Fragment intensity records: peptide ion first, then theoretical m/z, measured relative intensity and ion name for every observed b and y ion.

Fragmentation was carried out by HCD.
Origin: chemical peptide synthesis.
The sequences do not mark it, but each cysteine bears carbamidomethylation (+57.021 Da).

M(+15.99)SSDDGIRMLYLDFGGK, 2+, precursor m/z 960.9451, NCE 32
[408.22, 100] (y4)
[261.16, 52] (y3)
[204.13, 33] (y2)
[523.25, 23] (y5)
[147.11, 20] (y1)
[685.37, 20] (y12++)
[1513.67, 16] (b13)
[636.34, 15] (y6)
[799.40, 13] (y7)
[742.88, 8] (y13++)
[1122.49, 6] (b10)
[800.40, 6] (y14++)

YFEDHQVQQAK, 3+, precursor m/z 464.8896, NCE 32
[615.30, 100] (y10++)
[419.73, 55] (y7++)
[541.76, 42] (y9++)
[573.34, 35] (y5)
[477.24, 35] (y8++)
[147.11, 34] (y1)
[701.39, 32] (y6)
[218.15, 30] (y2)
[474.27, 20] (y4)
[346.21, 14] (y3)
[953.48, 11] (y8)
[311.14, 10] (b2)
[838.45, 9] (y7)
[919.39, 4] (b7)
[820.33, 2] (b6)
[1082.52, 1] (y9)
[1047.45, 1] (b8)
[410.67, 1] (b6++)
[346.64, 1] (b5++)
[555.21, 1] (b4)

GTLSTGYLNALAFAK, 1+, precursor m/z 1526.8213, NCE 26
[734.42, 100] (y7)
[978.49, 85] (b10)
[1091.57, 73] (b11)
[1162.61, 68] (b12)
[1309.68, 66] (b13)
[620.38, 62] (y6)
[847.50, 55] (y8)
[1067.59, 50] (y10)
[549.34, 48] (y5)
[1380.72, 48] (b14)
[1255.67, 38] (y12)
[1168.64, 34] (y11)
[436.26, 27] (y4)
[793.41, 23] (b8)
[1010.57, 23] (y9)
[1368.75, 21] (y13)